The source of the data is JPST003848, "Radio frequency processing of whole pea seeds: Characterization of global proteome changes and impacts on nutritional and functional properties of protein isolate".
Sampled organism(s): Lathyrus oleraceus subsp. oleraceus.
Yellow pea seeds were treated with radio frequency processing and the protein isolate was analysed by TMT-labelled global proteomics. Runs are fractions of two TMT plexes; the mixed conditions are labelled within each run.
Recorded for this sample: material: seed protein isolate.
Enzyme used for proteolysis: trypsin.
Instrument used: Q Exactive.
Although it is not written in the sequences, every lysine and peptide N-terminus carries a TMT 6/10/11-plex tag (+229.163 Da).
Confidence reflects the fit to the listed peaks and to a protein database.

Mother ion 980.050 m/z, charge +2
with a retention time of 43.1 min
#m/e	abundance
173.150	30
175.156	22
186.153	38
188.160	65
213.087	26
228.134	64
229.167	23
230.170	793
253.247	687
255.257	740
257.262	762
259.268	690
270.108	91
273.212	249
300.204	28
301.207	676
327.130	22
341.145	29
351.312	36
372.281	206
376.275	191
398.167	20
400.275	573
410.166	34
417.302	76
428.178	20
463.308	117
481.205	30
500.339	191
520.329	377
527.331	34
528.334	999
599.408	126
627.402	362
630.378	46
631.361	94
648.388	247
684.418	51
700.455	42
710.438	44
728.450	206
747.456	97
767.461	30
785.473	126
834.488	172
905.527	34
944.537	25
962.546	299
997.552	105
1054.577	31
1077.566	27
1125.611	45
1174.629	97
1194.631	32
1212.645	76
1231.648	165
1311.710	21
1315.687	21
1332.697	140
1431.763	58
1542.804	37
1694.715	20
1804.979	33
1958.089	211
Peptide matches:
- AVQVTGPDGASVQGSK (confidence 99%)
PTMs: only the fixed ones
Molecular formula: C78[13C]8H145N21[15N]2O28
Theoretical neutral mass: 1958.0838 Da
Intensity explained: 67%
Source protein: Uncharacterized protein (KIW84_073946, A0A9D4VQJ5)
Taxon: Pisum sativum
Precursor neutral mass: 1958.085 Da
Residues whose order the peaks leave open: none
Labelled peaks: 213.087: PD internal, 228.134: VQ internal, 230.170: cleaved tag, 270.108: GPD internal, 273.212: a_1, 301.207: b_1, 327.130: GPDG internal, 341.145: PDGA internal, 372.281: a_2, 376.275: y_1, 400.275: b_2, 428.178: PDGAS internal, 463.308: y_2, 500.339: a_3, 520.329: y_3, 528.334: b_3, 599.408: a_4, 627.402: b_4, 630.378: y_4-H2O, 631.361: y_4-NH3, 648.388: y_4, 700.455: a_5, 710.438: b_5-H2O, 728.450: b_5, 747.456: y_5, 767.461: b_6-H2O, 785.473: b_6, 834.488: y_6, 905.527: y_7, 944.537: y_8-H2O, 962.546: y_8, 997.552: b_8, 1054.577: b_9, 1077.566: y_9, 1125.611: b_10, 1174.629: y_10, 1194.631: b_11-H2O, 1212.645: b_11, 1231.648: y_11, 1311.710: b_12, 1332.697: y_12, 1431.763: y_13, 1542.804: y_14-NH3